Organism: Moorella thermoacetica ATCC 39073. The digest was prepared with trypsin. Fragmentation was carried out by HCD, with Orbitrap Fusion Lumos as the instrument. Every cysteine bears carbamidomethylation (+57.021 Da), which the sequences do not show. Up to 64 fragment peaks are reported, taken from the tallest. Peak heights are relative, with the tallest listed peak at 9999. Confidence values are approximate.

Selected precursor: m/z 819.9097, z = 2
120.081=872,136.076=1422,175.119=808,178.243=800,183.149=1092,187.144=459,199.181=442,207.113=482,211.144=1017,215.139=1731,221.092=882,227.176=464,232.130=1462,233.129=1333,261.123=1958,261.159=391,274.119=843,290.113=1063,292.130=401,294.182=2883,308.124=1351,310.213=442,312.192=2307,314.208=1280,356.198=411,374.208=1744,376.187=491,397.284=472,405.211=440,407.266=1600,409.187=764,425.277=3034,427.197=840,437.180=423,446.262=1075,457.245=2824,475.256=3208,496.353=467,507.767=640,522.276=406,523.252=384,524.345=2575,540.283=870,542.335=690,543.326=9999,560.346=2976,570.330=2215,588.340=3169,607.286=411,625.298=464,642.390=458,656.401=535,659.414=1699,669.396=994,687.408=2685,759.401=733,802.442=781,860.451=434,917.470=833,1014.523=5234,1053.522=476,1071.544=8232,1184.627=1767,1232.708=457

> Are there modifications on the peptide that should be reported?
No, none.

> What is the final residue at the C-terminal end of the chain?
It is arginine (R).

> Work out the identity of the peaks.
* 175.119 = y1
* 543.326 = y5
* 759.401 = y7
* 860.451 = y8
* 917.470 = y9
* 1014.523 = y10
* 507.767 = y10++
* 1071.544 = y11
* 1184.627 = y12
* 221.092 = b2
* 308.124 = b3
* 625.298 = b6
* 290.113 = b3-H2O
* 437.180 = b4-H2O
* 607.286 = b6-H2O
* 274.119 = internal GSF-H2O
* 292.130 = internal GSF
* 405.211 = internal GSFL
* 120.081 = F immonium
* 136.076 = Y immonium

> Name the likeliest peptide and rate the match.
YGSFLGPGTTDPASIR
Confidence: secure